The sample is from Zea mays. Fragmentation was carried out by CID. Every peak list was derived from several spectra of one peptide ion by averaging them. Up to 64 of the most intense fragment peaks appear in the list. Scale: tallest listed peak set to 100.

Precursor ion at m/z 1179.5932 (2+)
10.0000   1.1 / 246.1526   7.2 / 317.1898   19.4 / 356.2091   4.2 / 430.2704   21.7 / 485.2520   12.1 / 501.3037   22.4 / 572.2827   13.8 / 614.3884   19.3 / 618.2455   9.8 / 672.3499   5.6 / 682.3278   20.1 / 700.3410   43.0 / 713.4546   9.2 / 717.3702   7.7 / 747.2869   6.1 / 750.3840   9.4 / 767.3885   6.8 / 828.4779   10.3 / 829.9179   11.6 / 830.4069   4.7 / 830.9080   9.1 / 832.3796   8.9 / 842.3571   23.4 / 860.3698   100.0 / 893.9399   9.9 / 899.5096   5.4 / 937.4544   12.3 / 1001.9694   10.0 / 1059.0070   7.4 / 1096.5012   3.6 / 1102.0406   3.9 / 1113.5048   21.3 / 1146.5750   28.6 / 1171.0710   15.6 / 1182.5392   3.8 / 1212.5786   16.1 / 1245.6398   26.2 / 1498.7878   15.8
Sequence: ELLESQC(cam)PGVVSC(cam)ADVLALAAR, 0.99
Mods: carbamidomethylation on C7 and carbamidomethylation on C13
Elemental formula: C99H168N28O34S2
Calculated monoisotopic mass: 2357.1719 Da
Order taken from the database: E1-L3, P8-V10, S12-C13, A21-R22
Labelled peaks: 246.1526 = y2 | 317.1898 = y3 | 356.2091 = b3 | 430.2704 = y4 | 485.2520 = b4 | 501.3037 = y5 | 572.2827 = b5 | 614.3884 = y6 | 672.3499 = a6 | 682.3278 = b6-H2O | 700.3410 = b6 | 713.4546 = y7 | 828.4779 = y8 | 829.9179 = y16²⁺ | 830.4069 = y16²⁺ 13C | 830.9080 = y16²⁺ 13C2 | 832.3796 = a7 | 842.3571 = b7-H2O | 860.3698 = b7 | 893.9399 = y17²⁺ | 899.5096 = y9 | 937.4544 = y18²⁺ | 1001.9694 = y19²⁺ | 1113.5048 = b10 | 1146.5750 = y11 | 1171.0710 = prec-NH3²⁺ | 1212.5786 = b11 | 1245.6398 = y12 | 1498.7878 = y15